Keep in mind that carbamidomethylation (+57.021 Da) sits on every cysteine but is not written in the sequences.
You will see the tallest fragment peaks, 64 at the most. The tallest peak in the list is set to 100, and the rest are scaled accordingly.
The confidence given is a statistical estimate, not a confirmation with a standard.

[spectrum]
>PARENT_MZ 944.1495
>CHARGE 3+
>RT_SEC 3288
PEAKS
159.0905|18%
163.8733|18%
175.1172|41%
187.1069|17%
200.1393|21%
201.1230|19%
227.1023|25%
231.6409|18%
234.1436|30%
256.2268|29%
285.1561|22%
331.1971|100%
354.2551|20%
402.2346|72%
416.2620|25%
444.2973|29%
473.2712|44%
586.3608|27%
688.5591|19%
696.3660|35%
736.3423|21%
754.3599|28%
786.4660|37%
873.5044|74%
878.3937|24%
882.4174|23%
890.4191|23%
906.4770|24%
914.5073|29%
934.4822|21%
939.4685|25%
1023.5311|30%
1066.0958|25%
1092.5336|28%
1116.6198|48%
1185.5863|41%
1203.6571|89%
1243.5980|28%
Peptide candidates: {"ADVPELENLGFVEDVSGSVSSLLAAPSK": 0.90}
Mods: none
Chemical formula: C124H200N30O45
Theoretical neutral mass: 2829.4284 Da
Error: -0.6 ppm
Explained intensity: 56%
Observed mass: 2829.427 Da
Stretches of unproven order: A1-E7, N8-F11, V12-V15, G17-V19, S21-L22, S27-K28
What each peak is: 331.20 (y3) | 1203.66 (y13) | 873.50 (y9) | 402.23 (y4) | 1116.62 (y12) | 473.27 (y5) | 1185.59 (b11) | 786.47 (y8) | 234.14 (y2) | 754.36 (b7) | 586.36 (y6) | 227.10 (PE internal) | 285.16 (NLG internal) | 736.34 (b7-18) | 201.12 (SL internal) | 187.11 (VS internal)

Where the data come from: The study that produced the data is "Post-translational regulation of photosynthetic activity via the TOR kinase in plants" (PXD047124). The sample comes from Nicotiana benthamiana. The proteins underwent trypsin digestion. The spectra come from Q Exactive, and fragmentation was by HCD.